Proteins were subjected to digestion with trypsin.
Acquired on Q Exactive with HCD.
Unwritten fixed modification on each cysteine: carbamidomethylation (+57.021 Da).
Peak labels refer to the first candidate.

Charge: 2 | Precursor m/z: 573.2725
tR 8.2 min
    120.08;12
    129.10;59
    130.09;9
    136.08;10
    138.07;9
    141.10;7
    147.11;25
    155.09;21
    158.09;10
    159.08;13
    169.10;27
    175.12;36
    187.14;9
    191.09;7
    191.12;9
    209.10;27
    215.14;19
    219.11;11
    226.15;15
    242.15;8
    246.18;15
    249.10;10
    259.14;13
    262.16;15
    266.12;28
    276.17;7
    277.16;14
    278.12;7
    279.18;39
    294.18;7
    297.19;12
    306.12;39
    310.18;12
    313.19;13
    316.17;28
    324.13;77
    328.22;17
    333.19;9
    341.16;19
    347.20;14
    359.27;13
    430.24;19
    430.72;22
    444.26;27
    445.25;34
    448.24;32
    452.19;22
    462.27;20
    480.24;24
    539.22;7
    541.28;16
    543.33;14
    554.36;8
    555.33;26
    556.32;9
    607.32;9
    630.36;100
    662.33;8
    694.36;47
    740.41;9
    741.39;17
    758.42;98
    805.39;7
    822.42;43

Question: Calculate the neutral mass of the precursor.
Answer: 1144.530 Da, where the mass equals 2 times (m/z − 1.00728).

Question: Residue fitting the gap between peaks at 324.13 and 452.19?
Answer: Gap 128.06: glutamine (Q), residue mass 128.06.

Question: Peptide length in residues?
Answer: Length: 10 residues.

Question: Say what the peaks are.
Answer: 175.12: y1 +R, 276.17: y2 +T, 347.20: y3 +A, 607.32: y5 +LM[Oxidation], 694.36: y6 +S, 822.42: y7 +Q, 480.24: y8(2+) +H, 324.13: b3 +DAH, 452.19: b4 +Q, 539.22: b5 +S, 158.09: y1-NH3, 259.14: y2-NH3, 430.24: y4-CH4SO, 543.33: y5-CH4SO, 630.36: y6-CH4SO, 758.42: y7-CH4SO, 805.39: y7-NH3, 448.24: y8-CH4SO(2+), 306.12: b3-H2O, 159.08: a2, 541.28: precursor-CH4SO(2+)

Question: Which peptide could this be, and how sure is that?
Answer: DAHQSLM[Oxidation]ATR
Estimated confidence: confident
Not ruled out: none found

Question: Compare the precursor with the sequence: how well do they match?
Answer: m/z (calc) = 573.2720; error = +0.8 ppm.

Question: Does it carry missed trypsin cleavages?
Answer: None.

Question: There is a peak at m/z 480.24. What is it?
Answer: Identity of m/z 480.24: y8(2+) - the last 8 residues (HQSLMATR), charge 2+.